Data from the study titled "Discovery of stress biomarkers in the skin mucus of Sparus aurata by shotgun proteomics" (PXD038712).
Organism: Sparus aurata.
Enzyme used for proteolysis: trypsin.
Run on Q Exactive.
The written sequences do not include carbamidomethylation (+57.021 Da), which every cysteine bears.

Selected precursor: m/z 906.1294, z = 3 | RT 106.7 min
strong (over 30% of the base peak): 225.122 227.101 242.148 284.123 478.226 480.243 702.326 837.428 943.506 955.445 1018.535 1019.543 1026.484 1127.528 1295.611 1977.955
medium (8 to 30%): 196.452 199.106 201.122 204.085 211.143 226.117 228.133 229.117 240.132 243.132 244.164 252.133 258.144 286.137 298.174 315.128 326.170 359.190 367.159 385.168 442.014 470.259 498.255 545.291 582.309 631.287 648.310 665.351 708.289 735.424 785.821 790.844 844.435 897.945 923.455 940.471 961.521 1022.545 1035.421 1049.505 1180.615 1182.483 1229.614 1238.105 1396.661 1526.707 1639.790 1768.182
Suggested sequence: IQPGETLPEILETPATAPQESEHTK
P(correct): 90%
Backbone bonds with an ion: 7 of 24
Observed mass: 2715.366 Da
Stretches of unproven order: I1-Q2, P3-L7, P8-E12, P14-A15, P18-K25
Peak annotations: 955.445 y8 | 1295.611 y12 | 242.148 b2 | 284.123 int. PGE | 225.122 b2-NH3 | 1977.955 y18 | 478.226 y8++ | 1026.484 y9 | 1127.528 y10 | 1229.614 y23-NH3++ | 1238.105 y23++ | 498.255 int. PGETL | 385.168 int. PGET | 648.310 y12++ | 1396.661 y13 | 708.289 int. PQESEH | 582.309 int. PEILE